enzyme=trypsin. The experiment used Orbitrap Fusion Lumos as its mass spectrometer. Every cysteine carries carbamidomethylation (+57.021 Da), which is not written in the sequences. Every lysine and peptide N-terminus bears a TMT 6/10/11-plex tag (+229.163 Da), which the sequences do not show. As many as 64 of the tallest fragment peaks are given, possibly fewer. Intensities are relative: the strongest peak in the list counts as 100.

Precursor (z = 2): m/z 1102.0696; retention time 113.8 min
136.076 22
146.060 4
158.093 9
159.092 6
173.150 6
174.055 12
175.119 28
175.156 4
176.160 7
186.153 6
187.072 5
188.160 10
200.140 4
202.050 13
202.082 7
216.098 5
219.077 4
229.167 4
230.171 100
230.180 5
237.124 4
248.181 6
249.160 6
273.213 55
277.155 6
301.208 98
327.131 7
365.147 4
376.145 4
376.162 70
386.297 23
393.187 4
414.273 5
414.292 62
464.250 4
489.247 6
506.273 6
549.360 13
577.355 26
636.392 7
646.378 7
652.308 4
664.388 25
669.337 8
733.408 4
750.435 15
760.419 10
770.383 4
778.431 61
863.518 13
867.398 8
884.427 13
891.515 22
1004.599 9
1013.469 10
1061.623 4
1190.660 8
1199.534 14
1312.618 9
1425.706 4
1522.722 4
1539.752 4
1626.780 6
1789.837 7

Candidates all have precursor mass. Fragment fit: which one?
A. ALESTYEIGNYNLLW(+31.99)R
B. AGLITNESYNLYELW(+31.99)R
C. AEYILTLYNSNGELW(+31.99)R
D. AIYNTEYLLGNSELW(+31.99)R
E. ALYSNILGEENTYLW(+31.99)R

The answer is E, ALYSNILGEENTYLW(+31.99)R.

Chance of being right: 0.90
Peak annotations: 136.076 -> imm. Y; 158.093 -> y(1)-NH3; 159.092 -> imm. W; 175.119 -> y(1); 187.072 -> internal-GE; 202.082 -> internal-SN; 216.098 -> internal-NT; 230.171 -> whole tag; 249.160 -> internal-LY-CO; 273.213 -> a(1); 277.155 -> internal-LY; 301.208 -> b(1); 365.147 -> internal-YSN; 376.162 -> y(2)-NH3; 386.297 -> a(2); 393.187 -> y(2); 414.292 -> b(2); 489.247 -> y(3)-NH3; 506.273 -> y(3); 549.360 -> a(3); 577.355 -> b(3); 636.392 -> a(4); 646.378 -> b(4)-H2O; 652.308 -> y(4)-NH3; 664.388 -> b(4); 669.337 -> y(4); 750.435 -> a(5); 760.419 -> b(5)-H2O; 770.383 -> y(5); 778.431 -> b(5); 863.518 -> a(6); 867.398 -> y(6)-NH3; 884.427 -> y(6); 891.515 -> b(6); 1004.599 -> b(7); 1013.469 -> y(7); 1061.623 -> b(8); 1190.660 -> b(9); 1199.534 -> y(9); 1312.618 -> y(10); 1425.706 -> y(11); 1522.722 -> y(12)-NH3; 1539.752 -> y(12); 1626.780 -> y(13); 1789.837 -> y(14)